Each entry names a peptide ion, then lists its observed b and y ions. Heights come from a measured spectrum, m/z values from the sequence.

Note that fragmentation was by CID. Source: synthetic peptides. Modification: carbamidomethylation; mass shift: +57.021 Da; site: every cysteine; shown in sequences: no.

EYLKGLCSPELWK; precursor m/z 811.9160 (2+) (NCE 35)
293.11[7] "b2"
333.19[8] "y2"
380.21[1] "y6(2+)"
406.20[5] "b3"
446.28[7] "y3"
460.22[1] "y7(2+)"
534.29[3] "b4"
545.27[4] "y9(2+)"
575.32[2] "y4"
589.28[1] "b10(2+)"
591.31[3] "b5"
609.32[31] "y10(2+)"
645.82[2] "b11(2+)"
665.86[31] "y11(2+)"
672.37[15] "y5"
704.40[12] "b6"
738.86[5] "b12(2+)"
747.39[18] "y12(2+)"
759.40[17] "y6"
864.43[6] "b7"
919.43[32] "y7"
951.46[4] "b8"
1032.52[13] "y8"
1048.51[1] "b9"
1089.54[100] "y9"
1177.56[7] "b10"
1217.63[12] "y10"
1290.64[13] "b11"
1330.72[3] "y11"
1476.72[8] "b12"
1493.78[1] "y12"

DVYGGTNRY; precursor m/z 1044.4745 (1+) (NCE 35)
338.18[1] "y2"
378.17[1] "b3"
435.19[1] "b4"
452.23[1] "y3"
492.21[1] "b5"
553.27[1] "y4"
593.26[2] "b6"
610.29[2] "y5"
667.32[3] "y6"
707.30[1] "b7"
830.38[4] "y7"
863.40[14] "b8"
929.45[100] "y8"

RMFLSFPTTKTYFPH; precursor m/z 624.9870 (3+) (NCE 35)
218.11[1] "b3(2+)"
253.13[21] "y2"
282.13[2] "y4(2+)"
288.15[1] "b2"
318.17[1] "b5(2+)"
332.66[1] "y5(2+)"
396.71[3] "y6(2+)"
400.20[5] "y3"
435.22[3] "b3"
440.23[2] "b7(2+)"
447.23[4] "y7(2+)"
490.75[2] "b8(2+)"
541.28[4] "b9(2+)"
546.28[47] "y9(2+)"
548.30[10] "b4"
563.26[8] "y4"
605.33[6] "b10(2+)"
635.33[20] "b5"
655.85[9] "b11(2+)"
663.33[2] "y11(2+)"
664.31[27] "y5"
719.87[3] "y12(2+)"
737.38[10] "b12(2+)"
782.40[100] "b6"
792.40[13] "y6"
793.41[11] "y13(2+)"
810.92[24] "b13(2+)"
859.44[29] "b14(2+)"
879.45[1] "b7"
893.45[10] "y7"
980.50[13] "b8"
994.50[7] "y8"
1081.55[14] "b9"
1091.55[9] "y9"
1209.64[1] "b10"
1238.62[1] "y10"
1310.69[1] "b11"
1325.65[1] "y11"
1585.80[1] "y13"

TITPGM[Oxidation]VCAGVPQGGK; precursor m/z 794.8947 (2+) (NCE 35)
261.16[1] "y3"
316.19[2] "b3"
357.20[1] "y8(2+)"
389.21[1] "y4"
413.24[1] "b4"
437.22[1] "y9(2+)"
470.26[1] "b5"
486.27[26] "y5"
560.27[1] "y11(2+)"
585.34[1] "y6"
588.78[1] "y12(2+)"
617.30[1] "b6"
637.30[100] "y13(2+)"
642.36[3] "y7"
687.83[72] "y14(2+)"
713.39[2] "y8"
716.36[2] "b7"
744.37[1] "y15(2+)"
873.42[5] "y9"
876.40[1] "b8"
947.43[1] "b9"
972.49[3] "y10"
1004.45[1] "b10"
1103.52[18] "b11"
1119.53[1] "y11"
1176.55[1] "y12"
1200.58[1] "b12"
1273.60[9] "y13"
1328.63[1] "b13"
1374.65[1] "y14"
1385.66[1] "b14"
1442.68[1] "b15"

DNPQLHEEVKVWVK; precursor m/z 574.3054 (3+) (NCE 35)
230.08[5] "b2"
246.18[1] "y2"
266.17[1] "y4(2+)"
327.13[1] "b3"
330.22[1] "y5(2+)"
353.17[1] "b6(2+)"
379.75[7] "y6(2+)"
417.69[1] "b7(2+)"
432.26[1] "y3"
444.27[1] "y7(2+)"
455.19[1] "b4"
482.21[1] "b8(2+)"
508.79[2] "y8(2+)"
531.33[3] "y4"
531.75[3] "b9(2+)"
595.79[1] "b10(2+)"
633.86[7] "y10(2+)"
645.33[1] "b11(2+)"
659.42[1] "y5"
697.89[5] "y11(2+)"
705.33[1] "b6"
738.37[2] "b12(2+)"
746.42[100] "y12(2+)"
758.49[1] "y6"
787.90[2] "b13(2+)"
803.44[1] "y13(2+)"
834.37[1] "b7"
887.53[1] "y7"
963.42[2] "b8"
1016.58[1] "y8"
1062.49[1] "b9"
1153.64[1] "y9"
1266.72[1] "y10"
1289.65[1] "b11"

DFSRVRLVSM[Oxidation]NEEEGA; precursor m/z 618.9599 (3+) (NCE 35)
263.10[1] "b2"
276.12[2] "y3"
303.16[1] "b5(2+)"
350.13[1] "b3"
381.21[1] "b6(2+)"
405.16[2] "y4"
437.75[1] "b7(2+)"
487.28[12] "b8(2+)"
506.24[1] "b4"
534.20[1] "y5"
604.32[4] "b10(2+)"
605.30[1] "b5"
648.25[1] "y6"
661.34[3] "b11(2+)"
675.32[1] "y12(2+)"
725.86[14] "b12(2+)"
753.37[1] "y13(2+)"
761.41[1] "b6"
790.38[41] "b13(2+)"
795.28[1] "y7"
796.89[2] "y14(2+)"
854.90[100] "b14(2+)"
870.42[1] "y15(2+)"
874.49[4] "b7"
882.31[3] "y8"
883.41[44] "b15(2+)"
973.56[1] "b8"
981.38[1] "y9"
1060.59[1] "b9"
1094.47[1] "y10"

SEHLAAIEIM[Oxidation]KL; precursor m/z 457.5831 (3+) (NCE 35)
132.10[5] "y1"
204.12[1] "y3(2+)"
217.08[2] "b2"
234.12[1] "b4(2+)"
260.20[28] "y2"
260.66[28] "y4(2+)"
269.63[3] "b5(2+)"
305.15[6] "b6(2+)"
325.18[26] "y5(2+)"
354.14[2] "b3"
361.70[57] "b7(2+)"
381.73[43] "y6(2+)"
407.23[45] "y3"
417.24[12] "y7(2+)"
426.22[92] "b8(2+)"
467.22[2] "b4"
482.76[13] "b9(2+)"
520.32[98] "y4"
538.26[9] "b5"
556.28[7] "b10(2+)"
577.83[8] "y10(2+)"
609.30[69] "b6"
620.32[82] "b11(2+)"
649.36[100] "y5"
722.38[44] "b7"
762.44[5] "y6"
833.48[1] "y7"
851.43[19] "b8"
964.51[1] "b9"
1111.55[2] "b10"